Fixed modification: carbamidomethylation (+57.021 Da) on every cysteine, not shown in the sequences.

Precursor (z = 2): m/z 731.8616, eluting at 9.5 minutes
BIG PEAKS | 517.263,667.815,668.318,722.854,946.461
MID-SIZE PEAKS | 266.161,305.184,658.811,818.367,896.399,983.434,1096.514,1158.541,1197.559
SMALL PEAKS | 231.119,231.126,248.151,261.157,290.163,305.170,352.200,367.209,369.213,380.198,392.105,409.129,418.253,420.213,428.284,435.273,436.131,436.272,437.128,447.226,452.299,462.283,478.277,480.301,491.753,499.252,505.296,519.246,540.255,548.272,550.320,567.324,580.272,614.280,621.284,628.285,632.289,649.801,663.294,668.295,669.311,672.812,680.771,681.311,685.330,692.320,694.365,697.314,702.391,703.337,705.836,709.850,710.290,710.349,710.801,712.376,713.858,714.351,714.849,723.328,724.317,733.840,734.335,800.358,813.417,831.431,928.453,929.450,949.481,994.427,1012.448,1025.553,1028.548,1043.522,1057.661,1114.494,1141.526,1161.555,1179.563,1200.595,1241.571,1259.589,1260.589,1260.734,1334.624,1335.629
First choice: KHTLSYTDPDTGK
Match probability: 0.99
Alternatives: none in contention
Modified residues: none
Chemical formula: C63H99N17O23
Theoretical neutral mass: 1461.7100 Da
Cleavages seen: 11 of 12
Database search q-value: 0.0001
Precursor neutral mass: 1461.709 Da
Order not shown by the fragments: Y6-T7
Assignments: 248.15: b2-18, 266.16: b2, 305.18: y3, 352.20: int. HTL, 367.21: b3, 420.21: y4, 452.30: a4, 462.28: b4-18, 480.30: b4, 499.25: y5-18, 517.26: y5, 540.26: y10-17^2, 567.32: b5, 614.28: y6-18, 621.28: b11-18^2, 632.29: y6, 649.80: b12-18^2, 658.81: b12^2, 667.82: y12^2, 668.32: y12^2 iso1, 712.38: b6-18, 722.85: precursor-18^2, 813.42: b7-18, 831.43: b7, 896.40: y8, 928.45: b8-18, 929.45: b8-17, 946.46: b8, 983.43: y9, 1043.52: b9, 1096.51: y10, 1141.53: b10-17, 1158.54: b10, 1179.56: y11-18, 1197.56: y11, 1241.57: b11-18, 1259.59: b11, 1260.59: b11 iso1, 1334.62: y12, 1335.63: y12 iso1

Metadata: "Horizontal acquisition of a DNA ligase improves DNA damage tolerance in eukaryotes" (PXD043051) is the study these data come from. The material is from Adineta vaga. Recorded for this sample: material: whole animal soluble protein extract. The sample was digested using trypsin. Instrument used: timsTOF Pro.